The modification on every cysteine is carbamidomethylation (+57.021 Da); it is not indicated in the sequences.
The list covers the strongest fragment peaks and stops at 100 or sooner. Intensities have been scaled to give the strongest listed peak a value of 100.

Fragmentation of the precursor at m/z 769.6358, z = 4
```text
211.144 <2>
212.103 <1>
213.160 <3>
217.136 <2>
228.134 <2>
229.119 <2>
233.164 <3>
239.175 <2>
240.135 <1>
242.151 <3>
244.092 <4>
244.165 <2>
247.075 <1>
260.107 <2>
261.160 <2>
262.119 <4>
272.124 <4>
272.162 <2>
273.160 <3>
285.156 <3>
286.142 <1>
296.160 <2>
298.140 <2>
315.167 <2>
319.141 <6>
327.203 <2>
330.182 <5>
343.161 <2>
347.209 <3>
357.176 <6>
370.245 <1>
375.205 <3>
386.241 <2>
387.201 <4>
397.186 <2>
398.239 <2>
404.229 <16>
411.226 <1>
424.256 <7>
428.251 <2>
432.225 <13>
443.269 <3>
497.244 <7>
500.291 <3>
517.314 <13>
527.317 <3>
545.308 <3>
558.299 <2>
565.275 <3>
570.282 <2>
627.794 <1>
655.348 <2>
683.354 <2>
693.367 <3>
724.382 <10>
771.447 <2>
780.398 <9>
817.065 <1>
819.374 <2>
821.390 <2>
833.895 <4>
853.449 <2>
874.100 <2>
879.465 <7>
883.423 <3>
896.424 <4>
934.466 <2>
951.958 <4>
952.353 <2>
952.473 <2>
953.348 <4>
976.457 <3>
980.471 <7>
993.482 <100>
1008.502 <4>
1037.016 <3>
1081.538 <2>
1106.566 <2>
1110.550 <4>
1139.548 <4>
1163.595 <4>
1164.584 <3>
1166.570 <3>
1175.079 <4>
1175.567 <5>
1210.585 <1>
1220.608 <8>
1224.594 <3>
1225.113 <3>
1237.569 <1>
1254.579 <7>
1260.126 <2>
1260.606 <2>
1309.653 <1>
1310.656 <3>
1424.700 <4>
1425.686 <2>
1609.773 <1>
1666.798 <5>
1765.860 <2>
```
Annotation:
  565.275 y4
  693.367 y5 +K
  780.398 y6 +S
  879.465 y7 +V
  1008.502 y8 +E
  1139.548 y9 +M
  570.282 y9++
  1254.579 y10 +D
  627.794 y10++
  1424.700 y12 +GI
  1609.773 y14 +GQ
  1666.798 y15 +G
  833.895 y15++
  1765.860 y16 +V
  883.423 y16++
  951.958 y17++ +H
  980.471 y18++ +G
  1037.016 y19++ +L
  1110.550 y20++ +F
  1175.079 y21++ +E
  1224.594 y22++ +V
  1260.126 y23++ +A
  874.100 y24+++ +T
  242.151 b3 +LGA
  357.176 b4 +D
  1310.656 b13
  1237.569 y10-NH3
  1166.570 y21-NH3++
  244.092 int. GAD
  272.162 int. VTA
  286.142 int. ADV
  343.161 int. GADV
Sequence: LGADVTAVEFLGHVGGQGIDMEVSKNFER 0.99
Mods: none | Formula: C134H211N37O44S | Precursor mass error: +0.3 ppm | Cleavages seen: 21 of 28 | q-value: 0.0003 | Precursor neutral mass: 3074.514 Da | Residues the ladder does not order: L1-A3, G16-Q17, G18-I19, N26-R29

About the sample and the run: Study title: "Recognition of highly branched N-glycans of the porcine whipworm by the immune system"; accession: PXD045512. The specimen is from Trichuris suis. Proteolytic enzyme: trypsin. The measurements were made on Q Exactive.